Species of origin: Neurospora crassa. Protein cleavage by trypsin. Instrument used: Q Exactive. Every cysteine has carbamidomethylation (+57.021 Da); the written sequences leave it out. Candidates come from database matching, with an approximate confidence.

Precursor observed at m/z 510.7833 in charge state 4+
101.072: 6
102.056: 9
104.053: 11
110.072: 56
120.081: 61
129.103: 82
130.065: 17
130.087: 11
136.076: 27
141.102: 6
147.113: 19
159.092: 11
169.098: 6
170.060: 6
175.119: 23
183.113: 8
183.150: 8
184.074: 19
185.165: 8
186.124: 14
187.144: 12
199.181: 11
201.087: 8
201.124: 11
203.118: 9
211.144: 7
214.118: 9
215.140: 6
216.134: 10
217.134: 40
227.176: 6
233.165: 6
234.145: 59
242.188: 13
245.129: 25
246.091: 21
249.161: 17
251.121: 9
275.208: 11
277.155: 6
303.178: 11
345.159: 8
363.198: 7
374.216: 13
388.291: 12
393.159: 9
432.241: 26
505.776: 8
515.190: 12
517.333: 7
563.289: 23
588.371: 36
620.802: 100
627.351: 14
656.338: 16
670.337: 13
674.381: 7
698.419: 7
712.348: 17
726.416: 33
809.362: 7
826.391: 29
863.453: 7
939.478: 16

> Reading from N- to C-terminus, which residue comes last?
Lysine, K.

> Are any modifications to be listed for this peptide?
No reportable modification.

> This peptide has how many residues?
Residue count: 17.

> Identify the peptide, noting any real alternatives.
DRELLVHFDDVIAELKK (99%)

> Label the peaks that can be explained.
620.80 is b(10) 2+, 129.10 is y(1)-H2O, 120.08 is imm(F), 110.07 is imm(H), 588.37 is y(5), 726.42 is b(6), 432.24 is b(7) 2+, 563.29 is b(9) 2+, 147.11 is y(1), 627.35 is b(5), 670.34 is b(11) 2+, 388.29 is y(3), 515.19 is int HFDD, 275.21 is y(2), 130.09 is y(1)-NH3, 102.06 is imm(E), 505.78 is b(8) 2+, 517.33 is y(4), 698.42 is a(6)

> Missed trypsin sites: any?
2; cleavage was missed after R2 and K16.